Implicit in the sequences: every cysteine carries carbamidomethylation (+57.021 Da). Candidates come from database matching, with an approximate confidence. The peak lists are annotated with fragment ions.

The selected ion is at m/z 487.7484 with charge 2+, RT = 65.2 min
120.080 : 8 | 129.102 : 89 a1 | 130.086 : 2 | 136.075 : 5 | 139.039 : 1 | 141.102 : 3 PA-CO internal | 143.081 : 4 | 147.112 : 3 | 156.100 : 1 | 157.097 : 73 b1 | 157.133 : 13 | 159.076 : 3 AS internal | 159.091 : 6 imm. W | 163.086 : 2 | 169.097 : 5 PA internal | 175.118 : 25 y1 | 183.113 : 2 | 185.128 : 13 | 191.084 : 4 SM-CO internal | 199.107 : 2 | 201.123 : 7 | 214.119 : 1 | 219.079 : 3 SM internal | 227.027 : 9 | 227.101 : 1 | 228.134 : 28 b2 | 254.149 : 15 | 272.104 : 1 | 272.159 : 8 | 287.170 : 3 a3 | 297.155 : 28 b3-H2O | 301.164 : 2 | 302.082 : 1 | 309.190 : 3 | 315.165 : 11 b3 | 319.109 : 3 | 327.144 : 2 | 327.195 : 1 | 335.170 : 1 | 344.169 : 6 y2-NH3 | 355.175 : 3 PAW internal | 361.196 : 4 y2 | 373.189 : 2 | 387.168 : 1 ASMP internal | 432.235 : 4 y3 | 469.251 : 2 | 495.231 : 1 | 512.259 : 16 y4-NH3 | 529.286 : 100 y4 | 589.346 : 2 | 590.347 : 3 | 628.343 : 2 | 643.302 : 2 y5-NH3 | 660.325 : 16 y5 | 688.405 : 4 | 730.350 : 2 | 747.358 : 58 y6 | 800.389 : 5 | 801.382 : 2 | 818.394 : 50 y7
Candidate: (carb)-LASMPAWR [good]
PTMs: carbamylation on the N-terminus | Mass error: +1.9 ppm | Intensity explained: 80% | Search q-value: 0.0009 | Species: Homo sapiens | Neutral mass: 973.482 Da

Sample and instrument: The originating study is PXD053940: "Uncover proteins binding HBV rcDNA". Sample species: Homo sapiens. The digestion used trypsin. Recorded with HCD fragmentation (instrument: Orbitrap Exploris 480).